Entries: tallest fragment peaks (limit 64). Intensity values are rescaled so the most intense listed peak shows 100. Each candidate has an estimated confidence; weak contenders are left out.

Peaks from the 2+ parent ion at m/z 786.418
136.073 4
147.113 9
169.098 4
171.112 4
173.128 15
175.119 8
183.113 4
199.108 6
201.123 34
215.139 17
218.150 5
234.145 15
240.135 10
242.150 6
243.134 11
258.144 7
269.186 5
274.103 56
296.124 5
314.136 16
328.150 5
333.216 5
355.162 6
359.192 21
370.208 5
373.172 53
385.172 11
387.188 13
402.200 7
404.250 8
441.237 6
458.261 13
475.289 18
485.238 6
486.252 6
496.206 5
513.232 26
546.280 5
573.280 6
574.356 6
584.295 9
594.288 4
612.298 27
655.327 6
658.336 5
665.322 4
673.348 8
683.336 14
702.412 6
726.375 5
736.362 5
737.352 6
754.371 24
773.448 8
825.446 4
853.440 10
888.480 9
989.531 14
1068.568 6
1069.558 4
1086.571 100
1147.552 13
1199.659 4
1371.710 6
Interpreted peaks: y1 +K at 147.113 | y2 +S at 234.145 | y3 +V at 333.216 | y4 +A at 404.250 | y5 +A at 475.289 | y6 +V at 574.356 | y7 +Q at 702.412 | y8 +A at 773.448 | y9 +D at 888.480 | y10 +T at 989.531 | y11 +P at 1086.571 | y12 +I at 1199.659 | y14 +GD at 1371.710 | b2 +VT at 201.123 | b3 +G at 258.144 | b4 +D at 373.172 | b5 +I at 486.252 | y5-NH3 at 458.261 | y11-H2O at 1068.568 | y11-NH3 at 1069.558 | b2-H2O at 183.113 | b3-H2O at 240.135 | b4-H2O at 355.162 | a2 at 173.128 | int VA at 171.112 | int PT at 199.108 | int VAA at 242.150 | int TGD at 274.103 | int PTD-H2O at 296.124 | int PTD at 314.136 | int AQVA at 370.208 | int PTDA at 385.172 | int TGDI at 387.188 | int PTDAQ at 513.232 | int PTDAQV at 612.298
Top candidate: VTGDIPTDAQVAAVSK
P(correct): 99%
Formula: C67H114N18O25
Share of listed intensity explained: 70%
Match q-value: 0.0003
Precursor neutral mass: 1570.821 Da
Peptide ends: one end was not made by the enzyme
Order not fixed by the main ion series: V1-T2

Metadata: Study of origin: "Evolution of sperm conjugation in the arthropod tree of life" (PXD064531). Experimental condition: organism: Cuerna striata; material: spermatostyles (pooled from several males); extract: SDS-PAGE gel slice, in-gel tryptic digest; fraction: gel slice 4. Proteolysis: trypsin. Tandem mass spectra were obtained on Orbitrap Fusion Lumos.